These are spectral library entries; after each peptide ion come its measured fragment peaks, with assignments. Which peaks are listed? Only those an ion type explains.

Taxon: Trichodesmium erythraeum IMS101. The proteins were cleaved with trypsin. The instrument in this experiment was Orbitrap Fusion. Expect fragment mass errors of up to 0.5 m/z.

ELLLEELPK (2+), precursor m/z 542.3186
[129.11:14] = y1-H2O
[147.13:11] = y1
[215.13:73] = a2
[225.03:12] = b2-H2O
[226.11:15] = y2-H2O
[243.12:35] = b2
[244.11:100] = y2
[338.11:17] = b3-H2O
[356.19:17] = b3
[357.21:23] = y3
[451.26:7] = b4-H2O
[468.23:8] = y4-H2O
[486.22:29] = y4
[487.30:7] = y4 13C
[570.36:7] = a5
[597.27:13] = y5-H2O
[615.29:61] = y5
[616.30:13] = y5 13C
[728.36:73] = y6
[729.39:32] = y6 13C
[841.44:32] = y7
[842.47:16] = y7 13C
Match probability: 99%